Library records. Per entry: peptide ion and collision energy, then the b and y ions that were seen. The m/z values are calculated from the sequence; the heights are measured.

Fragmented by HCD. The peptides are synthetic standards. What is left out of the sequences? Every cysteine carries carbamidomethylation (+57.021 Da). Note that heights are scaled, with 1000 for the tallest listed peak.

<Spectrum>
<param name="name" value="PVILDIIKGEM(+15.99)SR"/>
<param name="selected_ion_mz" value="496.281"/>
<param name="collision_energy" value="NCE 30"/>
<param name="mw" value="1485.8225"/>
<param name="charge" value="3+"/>
<mass>197.128 310.213 362.176 418.718 475.260 532.774 538.324 589.316 595.250 645.858 651.408 695.392 723.345 836.429 1064.541</mass>
<RelativeIntensity>540 150 280 90 230 160 240 440 620 1000 150 370 380 130 100</RelativeIntensity>
<label>"b2" "b3" "y6++" "y7++" "y8++" "y9++" "b5" "y10++" "y5" "y11++" "b6" "y12++" "y6" "y7" "y9"</label>
</Spectrum>

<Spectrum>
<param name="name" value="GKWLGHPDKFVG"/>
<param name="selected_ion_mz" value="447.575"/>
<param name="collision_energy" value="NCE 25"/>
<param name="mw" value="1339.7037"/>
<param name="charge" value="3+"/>
<mass>175.108 186.124 331.679 340.187 372.203 400.208 428.719 450.271 485.261 510.275 542.309 565.298 578.301 583.809 633.343 662.351 679.367 799.410 856.431 969.515</mass>
<RelativeIntensity>70 300 320 150 60 30 110 20 200 20 20 20 1000 80 20 290 130 10 70 10</RelativeIntensity>
<label>"y2" "b2" "y6++" "b6++" "b3" "y7++" "y8++" "y4" "y9++" "b9++" "b5" "y5" "y10++" "b10++" "b11++" "y6" "b6" "y7" "y8" "y9"</label>
</Spectrum>

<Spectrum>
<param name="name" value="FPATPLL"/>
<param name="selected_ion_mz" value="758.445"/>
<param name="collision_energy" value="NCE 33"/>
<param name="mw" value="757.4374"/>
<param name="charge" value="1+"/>
<mass>245.128 245.186 316.166 342.239 417.213 443.286 611.376 627.350</mass>
<RelativeIntensity>300 180 250 1000 800 270 130 70</RelativeIntensity>
<label>"b2" "y2" "b3" "y3" "b4" "y4" "y6" "b6"</label>
</Spectrum>

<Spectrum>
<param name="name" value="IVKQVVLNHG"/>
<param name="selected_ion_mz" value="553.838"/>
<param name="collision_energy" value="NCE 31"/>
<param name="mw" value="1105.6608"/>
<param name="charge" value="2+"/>
<mass>213.098 213.160 327.141 341.255 383.714 440.225 447.761 469.313 497.296 516.322 539.294 568.382 638.362 667.450 766.421 780.534 894.516 993.584</mass>
<RelativeIntensity>230 180 160 50 10 170 1000 160 230 40 260 110 320 50 320 20 350 30</RelativeIntensity>
<label>"y2" "b2" "y3" "b3" "y7++" "y4" "y8++" "b4" "y9++" "b9++" "y5" "b5" "y6" "b6" "y7" "b7" "y8" "y9"</label>
</Spectrum>

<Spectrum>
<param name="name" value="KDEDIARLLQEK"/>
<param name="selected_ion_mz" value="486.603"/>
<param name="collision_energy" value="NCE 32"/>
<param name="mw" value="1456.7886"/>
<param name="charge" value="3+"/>
<mass>147.113 244.129 276.155 404.214 414.714 429.264 471.256 485.806 488.199 517.298 527.798 543.319 591.828 601.283 607.841 630.382 656.349 665.354 786.483 857.520 941.505 970.604 1085.631</mass>
<RelativeIntensity>320 40 130 50 40 20 60 270 60 30 120 100 110 20 250 30 120 1000 20 70 10 20 40</RelativeIntensity>
<label>"y1" "b2" "y2" "y3" "b7++" "y7++" "b8++" "y8++" "b4" "y4" "b9++" "y9++" "b10++" "b5" "y10++" "y5" "b11++" "y11++" "y6" "y7" "b8" "y8" "y9"</label>
</Spectrum>

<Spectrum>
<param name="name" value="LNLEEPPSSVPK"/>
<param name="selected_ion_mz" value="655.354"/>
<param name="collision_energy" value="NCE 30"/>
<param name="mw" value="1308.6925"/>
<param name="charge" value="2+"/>
<mass>147.113 228.134 244.166 341.218 343.234 356.205 430.266 470.261 517.298 541.790 599.304 614.351 711.404 840.446 969.489 1066.542 1082.573 1196.616</mass>
<RelativeIntensity>40 730 330 150 40 40 10 60 10 10 40 70 1000 260 260 40 230 20</RelativeIntensity>
<label>"y1" "b2" "y2" "b3" "y3" "y7++" "y4" "b4" "y5" "y10++" "b5" "y6" "y7" "y8" "y9" "b10" "y10" "y11"</label>
</Spectrum>

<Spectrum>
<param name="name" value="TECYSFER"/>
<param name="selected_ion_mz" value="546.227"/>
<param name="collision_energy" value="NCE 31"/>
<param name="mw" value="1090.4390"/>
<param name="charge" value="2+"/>
<mass>175.119 231.098 304.162 391.128 431.182 451.230 538.262 701.325 861.356 990.399</mass>
<RelativeIntensity>100 260 40 70 60 100 440 480 1000 70</RelativeIntensity>
<label>"y1" "b2" "y2" "b3" "y6++" "y3" "y4" "y5" "y6" "y7"</label>
</Spectrum>

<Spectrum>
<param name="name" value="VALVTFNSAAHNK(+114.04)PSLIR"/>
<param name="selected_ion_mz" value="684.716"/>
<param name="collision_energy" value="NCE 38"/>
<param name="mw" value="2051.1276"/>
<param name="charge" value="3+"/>
<mass>171.113 175.119 284.197 288.203 383.265 401.287 488.319 539.809 575.328 585.372 610.847 654.363 711.384 784.918 826.431 827.510 835.442 884.976 941.553 1078.612 1149.649 1220.686 1307.718 1421.761 1568.829 1669.877</mass>
<RelativeIntensity>1000 460 570 60 50 60 50 400 140 940 100 210 210 160 40 360 250 100 720 540 350 160 160 110 40 20</RelativeIntensity>
<label>"b2" "y1" "b3" "y2" "b4" "y3" "y4" "y8++" "y9++" "y5" "y10++" "y11++" "y12++" "y13++" "b15++" "y6" "y14++" "y15++" "y7" "y8" "y9" "y10" "y11" "y12" "y13" "y14"</label>
</Spectrum>

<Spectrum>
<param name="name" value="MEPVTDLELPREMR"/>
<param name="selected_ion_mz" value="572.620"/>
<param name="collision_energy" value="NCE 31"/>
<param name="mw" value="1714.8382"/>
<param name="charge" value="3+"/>
<mass>175.119 261.090 306.159 401.224 522.287 579.800 630.324 679.858 728.385 792.906 801.440</mass>
<RelativeIntensity>60 160 100 50 170 80 640 210 1000 50 10</RelativeIntensity>
<label>"y1" "b2" "y2" "y6++" "y8++" "y9++" "y10++" "y11++" "y12++" "y13++" "y6"</label>
</Spectrum>

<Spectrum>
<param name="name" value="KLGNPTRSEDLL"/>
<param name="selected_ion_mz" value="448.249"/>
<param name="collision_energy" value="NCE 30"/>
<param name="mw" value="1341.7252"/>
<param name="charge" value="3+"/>
<mass>132.102 242.186 245.186 413.251 492.267 549.781 606.323 1098.554</mass>
<RelativeIntensity>290 20 20 20 30 1000 170 20</RelativeIntensity>
<label>"y1" "b2" "y2" "b4" "b9++" "b10++" "b11++" "b10"</label>
</Spectrum>

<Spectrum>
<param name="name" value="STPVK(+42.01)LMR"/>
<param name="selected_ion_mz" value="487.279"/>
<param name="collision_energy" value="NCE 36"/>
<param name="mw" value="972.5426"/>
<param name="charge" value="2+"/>
<mass>175.119 189.087 295.178 306.159 344.712 393.239 419.243 589.349 688.417 785.470</mass>
<RelativeIntensity>210 170 30 110 40 540 260 960 690 1000</RelativeIntensity>
<label>"y1" "b2" "y4++" "y2" "y5++" "y6++" "y3" "y4" "y5" "y6"</label>
</Spectrum>